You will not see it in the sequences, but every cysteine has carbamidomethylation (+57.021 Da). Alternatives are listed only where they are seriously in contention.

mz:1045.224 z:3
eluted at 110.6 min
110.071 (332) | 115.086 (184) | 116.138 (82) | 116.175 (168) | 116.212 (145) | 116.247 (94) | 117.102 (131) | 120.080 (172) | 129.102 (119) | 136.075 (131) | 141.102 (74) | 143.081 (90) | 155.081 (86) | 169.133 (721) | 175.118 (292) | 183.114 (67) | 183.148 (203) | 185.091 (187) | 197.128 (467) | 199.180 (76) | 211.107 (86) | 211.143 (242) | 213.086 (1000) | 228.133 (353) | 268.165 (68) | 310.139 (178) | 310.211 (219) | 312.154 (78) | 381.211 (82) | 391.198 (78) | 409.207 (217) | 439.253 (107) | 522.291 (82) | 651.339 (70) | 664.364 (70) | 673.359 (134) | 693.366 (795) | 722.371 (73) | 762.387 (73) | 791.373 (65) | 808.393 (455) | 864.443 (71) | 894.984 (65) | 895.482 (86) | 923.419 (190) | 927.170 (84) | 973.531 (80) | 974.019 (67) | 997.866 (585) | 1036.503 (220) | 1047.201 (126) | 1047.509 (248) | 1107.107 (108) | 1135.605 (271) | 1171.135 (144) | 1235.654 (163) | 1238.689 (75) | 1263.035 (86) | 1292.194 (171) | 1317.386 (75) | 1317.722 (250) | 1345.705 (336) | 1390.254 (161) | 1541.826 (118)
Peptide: AAPDPVLEAGPVAHGPLPVPLVLDN[+0.9840]GSFQVR (99%)
Modified residues: deamidation on N25
Formula: C143H225N37O42
Intensity explained: 52%
Cleavages seen: 15 of 30
Precursor neutral mass: 3132.650 Da
Order not fixed by the main ion series: P3-D4, P5-V6, P11-A13, H14-L17, P18-V19, P20-V22, G26-V30
Fragment annotation:
175.118 y1
693.366 y6
808.393 y7
923.419 y8
1036.503 y9
1345.705 y12
673.359 y12^2+
1541.826 y14
973.531 y18^2+
1107.107 y21^2+
1135.605 y22^2+
1171.135 y23^2+
1235.654 y24^2+
1292.194 y25^2+
1390.254 y27^2+
997.866 y29^3+
143.081 b2
664.364 b7
864.443 b9
894.984 b19^2+
791.373 y7-NH3
115.086 a2
268.165 PVA internal
310.139 PDP internal
310.211 PVL internal
312.154 DPV internal
409.207 PDPV internal
439.253 PVLE internal
522.291 PDPVL internal
110.071 imm. H
120.080 imm. F
895.482 b19^2+ isotope

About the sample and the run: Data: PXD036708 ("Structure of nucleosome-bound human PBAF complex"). Sample source (organism): Homo sapiens. Sample conditions: strain: Expi293F; material: purified recombinant PBAF complex bound to acetylated nucleosome; treatment: DSS cross-linking with ADP-BeF3. The protease used was trypsin. MS/MS on Q Exactive, fragmentation by HCD.